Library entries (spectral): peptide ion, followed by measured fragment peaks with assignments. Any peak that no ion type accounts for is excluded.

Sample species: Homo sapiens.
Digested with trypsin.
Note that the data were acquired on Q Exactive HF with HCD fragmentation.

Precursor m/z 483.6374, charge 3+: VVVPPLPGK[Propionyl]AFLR
112.088	5	imm. R-NH3
120.082	8	imm. F
169.134	12	internal VP-CO
171.150	60	a2
175.119	25	y1
183.150	14	internal PL-CO
197.129	7	internal VP
199.144	60	b2
211.144	9	internal PL
280.202	9	b3-H2O
288.204	7	y2
294.182	8	internal VPP
296.196	9	internal VVP
298.213	14	b3
308.198	37	internal PPL
339.203	14	internal PGK[Propionyl]
395.267	16	b4
410.240	8	internal PGK[Propionyl]A
422.757	80	y7++
435.274	19	y3
479.300	17	y8++
492.319	17	b5
506.307	39	y4
576.351	51	y10++
690.434	15	y5
747.452	54	y6
844.506	100	y7
957.590	8	y8
1054.640	36	y9
Probability: 90%

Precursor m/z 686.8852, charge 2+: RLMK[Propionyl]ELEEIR
102.055	4	imm. E
112.087	5	imm. R-NH3
157.108	7	y1-H2O
158.093	10	y1-NH3
175.119	46	y1
253.165	3	b2-NH3
270.193	3	b2
271.177	8	y2-NH3
288.203	100	y2
414.245	2	b6++
417.248	16	y3
478.768	2	b7++
585.355	4	b4
659.373	9	y5
677.879	9	prec-H2O++
678.373	93	prec-NH3++
714.397	17	b5
788.416	2	y6
827.480	8	b6
928.535	4	a7
939.501	5	b7-NH3
956.524	26	b7
972.539	4	y7
1057.578	18	a8
1068.544	8	b8-NH3
1085.569	77	b8
1103.578	7	y8
1170.654	6	a9
1198.646	11	b9
1216.662	15	y9
Probability: 90%

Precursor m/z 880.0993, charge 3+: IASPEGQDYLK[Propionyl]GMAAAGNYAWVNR
185.129	17	b2
242.152	12	internal K[Propionyl]G
260.108	8	internal GMA
272.165	12	b3
289.163	15	y2
373.194	7	internal K[Propionyl]GM
388.229	16	y3
412.187	8	internal PEGQ
574.312	33	y4
629.827	9	b11++
645.353	34	y5
649.330	8	b12-H2O++
658.332	31	b12++
683.343	7	b7
798.377	8	b8
808.410	22	y6
922.451	18	y7
961.421	16	b9
979.477	100	y8
1033.508	9	y18-H2O++
1050.515	68	y9
1074.519	22	b10
1121.554	61	y10
1192.584	39	y11
1258.647	9	b11
1315.664	27	b12
1380.654	33	y13
Probability: 90%